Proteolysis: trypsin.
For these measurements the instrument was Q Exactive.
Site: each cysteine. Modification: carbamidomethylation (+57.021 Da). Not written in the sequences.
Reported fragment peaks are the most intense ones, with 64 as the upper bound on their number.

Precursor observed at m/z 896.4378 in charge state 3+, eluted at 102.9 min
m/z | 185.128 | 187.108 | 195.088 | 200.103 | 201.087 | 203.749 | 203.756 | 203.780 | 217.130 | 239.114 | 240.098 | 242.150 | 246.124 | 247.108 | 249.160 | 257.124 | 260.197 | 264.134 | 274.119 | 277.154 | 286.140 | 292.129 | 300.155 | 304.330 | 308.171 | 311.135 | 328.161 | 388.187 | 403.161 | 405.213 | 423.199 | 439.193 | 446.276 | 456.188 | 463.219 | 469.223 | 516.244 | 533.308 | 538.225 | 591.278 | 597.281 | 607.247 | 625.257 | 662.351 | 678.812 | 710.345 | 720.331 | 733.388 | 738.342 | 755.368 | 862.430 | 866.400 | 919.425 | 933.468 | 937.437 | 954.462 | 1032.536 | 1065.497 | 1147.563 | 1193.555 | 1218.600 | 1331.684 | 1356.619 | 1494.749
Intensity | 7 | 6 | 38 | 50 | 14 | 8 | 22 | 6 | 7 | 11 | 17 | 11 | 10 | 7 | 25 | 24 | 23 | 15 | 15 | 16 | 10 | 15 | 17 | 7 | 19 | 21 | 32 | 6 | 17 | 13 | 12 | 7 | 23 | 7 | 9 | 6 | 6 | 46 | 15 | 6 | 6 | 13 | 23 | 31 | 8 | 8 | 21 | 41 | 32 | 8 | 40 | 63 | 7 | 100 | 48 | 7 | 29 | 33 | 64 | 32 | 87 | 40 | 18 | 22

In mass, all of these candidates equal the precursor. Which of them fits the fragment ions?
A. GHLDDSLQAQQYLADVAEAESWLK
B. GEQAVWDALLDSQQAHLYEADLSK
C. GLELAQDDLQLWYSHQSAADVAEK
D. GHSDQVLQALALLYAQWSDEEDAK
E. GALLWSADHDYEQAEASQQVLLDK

Candidate A: GHLDDSLQAQQYLADVAEAESWLK.

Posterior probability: 0.99
Annotated peaks:
m/z 933.47: y8
m/z 1218.60: y11
m/z 1147.56: y10
m/z 866.40: b8
m/z 200.10: QA internal
m/z 937.44: b9
m/z 533.31: y4
m/z 733.39: y6
m/z 862.43: y7
m/z 1331.68: y12
m/z 195.09: b2
m/z 1065.50: b10
m/z 1193.56: b11
m/z 328.16: QAQ internal
m/z 738.34: b7
m/z 662.35: y5
m/z 1032.54: y9
m/z 249.16: YL-CO internal
m/z 257.12: QQ internal
m/z 260.20: y2
m/z 446.28: y3
m/z 625.26: b6
m/z 1494.75: y13
m/z 720.33: b7-H2O
m/z 308.17: b3
m/z 1356.62: b12
m/z 403.16: ESW internal
m/z 300.16: LAD internal
m/z 277.15: YL internal
m/z 538.23: b5
m/z 264.13: QY-CO internal
m/z 274.12: SW internal
m/z 292.13: QY internal
m/z 201.09: AE internal
m/z 607.25: b6-H2O
m/z 405.21: QYL internal
m/z 423.20: b4
m/z 242.15: LQ internal
m/z 286.14: ADV internal
m/z 246.12: SW-CO internal
m/z 463.22: YLAD internal
m/z 678.81: b12^2
m/z 710.35: a7
m/z 185.13: LA internal
m/z 919.43: b9-H2O
m/z 516.24: ESWL internal
m/z 597.28: b11^2
m/z 469.22: b9^2